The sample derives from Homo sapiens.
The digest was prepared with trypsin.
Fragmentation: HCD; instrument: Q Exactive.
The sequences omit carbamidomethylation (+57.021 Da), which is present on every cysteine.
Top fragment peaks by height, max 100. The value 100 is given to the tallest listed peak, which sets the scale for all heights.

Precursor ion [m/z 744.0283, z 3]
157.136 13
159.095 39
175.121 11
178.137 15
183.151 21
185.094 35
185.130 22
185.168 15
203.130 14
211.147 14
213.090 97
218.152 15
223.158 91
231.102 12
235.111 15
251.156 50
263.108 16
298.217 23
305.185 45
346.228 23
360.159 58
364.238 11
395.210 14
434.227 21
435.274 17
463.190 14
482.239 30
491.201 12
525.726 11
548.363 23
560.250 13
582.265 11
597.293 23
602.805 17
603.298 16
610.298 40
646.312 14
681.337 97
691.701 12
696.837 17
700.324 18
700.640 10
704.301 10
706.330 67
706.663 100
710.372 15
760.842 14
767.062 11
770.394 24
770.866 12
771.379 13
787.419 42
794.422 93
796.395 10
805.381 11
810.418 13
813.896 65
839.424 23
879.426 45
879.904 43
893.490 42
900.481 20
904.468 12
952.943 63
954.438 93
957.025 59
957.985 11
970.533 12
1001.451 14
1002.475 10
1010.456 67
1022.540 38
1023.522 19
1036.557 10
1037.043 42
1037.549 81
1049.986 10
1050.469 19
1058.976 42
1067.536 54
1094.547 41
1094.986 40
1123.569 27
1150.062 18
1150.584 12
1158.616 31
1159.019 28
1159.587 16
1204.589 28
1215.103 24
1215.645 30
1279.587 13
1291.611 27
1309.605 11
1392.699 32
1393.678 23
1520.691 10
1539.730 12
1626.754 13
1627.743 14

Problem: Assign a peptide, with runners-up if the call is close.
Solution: IPDFMSFTSHIDELYESAK
Estimated confidence: near certain, 99%

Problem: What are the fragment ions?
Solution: 706.66 y18^3+i | 954.44 y8 | 1010.46 y17^2 | 706.33 y18^3 | 813.90 y14^2 | 952.94 y16^2 | 360.16 int(PDF) | 1067.54 y9 | 305.19 y3 | 1058.98 y18^2 | 1204.59 y10 | 1291.61 y11 | 597.29 y5 | 839.42 y7 | 434.23 y4 | 183.15 a2 | 1050.47 y18-NH3^2 | 602.81 y10^2 | 696.84 y12^2 | 218.15 y2 | 710.37 y6 | 760.84 b13^2 | 646.31 y11^2 | 1001.45 y17-H2O^2 | 211.15 b2 | 1626.75 y14 | 1539.73 y13 | 491.20 int(PDFM) | 805.38 y14-NH3^2 | 582.27 b10^2 | 1049.99 y18-H2O^2 | 1520.69 b13